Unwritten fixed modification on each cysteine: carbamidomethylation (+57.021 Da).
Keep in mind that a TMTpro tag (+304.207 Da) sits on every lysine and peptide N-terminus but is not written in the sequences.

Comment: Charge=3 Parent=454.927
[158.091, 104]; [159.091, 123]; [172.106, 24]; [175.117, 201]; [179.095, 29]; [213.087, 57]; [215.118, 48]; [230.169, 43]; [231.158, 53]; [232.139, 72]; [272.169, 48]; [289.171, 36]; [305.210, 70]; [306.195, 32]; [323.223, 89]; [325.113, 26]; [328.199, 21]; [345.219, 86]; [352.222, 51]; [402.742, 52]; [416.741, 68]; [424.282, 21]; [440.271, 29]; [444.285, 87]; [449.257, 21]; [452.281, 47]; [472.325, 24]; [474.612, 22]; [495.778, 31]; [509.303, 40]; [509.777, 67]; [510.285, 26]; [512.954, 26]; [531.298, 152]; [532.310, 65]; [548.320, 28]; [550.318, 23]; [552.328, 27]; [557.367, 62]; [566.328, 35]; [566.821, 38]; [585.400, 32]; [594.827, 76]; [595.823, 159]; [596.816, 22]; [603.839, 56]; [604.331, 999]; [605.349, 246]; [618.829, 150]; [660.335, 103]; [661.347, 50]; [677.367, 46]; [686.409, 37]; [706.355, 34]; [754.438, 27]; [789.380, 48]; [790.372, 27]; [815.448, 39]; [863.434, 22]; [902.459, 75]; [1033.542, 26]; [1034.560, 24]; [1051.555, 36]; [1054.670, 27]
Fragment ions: {"y1": 175.117, "y2": 232.139, "y3": 345.219, "y4": 531.298, "y5": 660.335, "y6": 789.380, "y7": 902.459, "b1 2+": 231.158, "b3 2+": 352.222, "b4 2+": 416.741, "b5 2+": 509.777, "b6 2+": 566.328, "b7 2+": 594.827, "y1-NH3": 158.091, "y3-NH3": 328.199, "b2-NH3": 557.367, "b3-NH3": 686.409, "b4-NH3": 815.448, "parent-NH3 3+": 449.257, "imm. W": 159.091, "whole tag": 305.210}
Candidate peptides:
  RLEEWLGR, near certain, 99%
Modifications: only the fixed ones; Share of listed intensity explained: 34%; Bonds covered: 7 of 7; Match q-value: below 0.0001; Species: Homo sapiens

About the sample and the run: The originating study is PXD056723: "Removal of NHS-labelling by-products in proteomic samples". The study covers Homo sapiens and Bos taurus. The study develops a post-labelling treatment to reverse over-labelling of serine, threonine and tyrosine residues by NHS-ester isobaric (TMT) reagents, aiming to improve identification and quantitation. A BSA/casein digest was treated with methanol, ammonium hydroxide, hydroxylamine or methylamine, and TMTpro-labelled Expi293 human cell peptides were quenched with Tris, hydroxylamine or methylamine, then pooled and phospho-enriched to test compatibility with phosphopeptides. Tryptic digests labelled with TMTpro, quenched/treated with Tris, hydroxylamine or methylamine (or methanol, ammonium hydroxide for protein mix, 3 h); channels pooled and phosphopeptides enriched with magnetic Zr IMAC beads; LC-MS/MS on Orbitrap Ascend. The peptides come from proteins digested with trypsin. Spectra were recorded on Orbitrap Ascend using HCD fragmentation.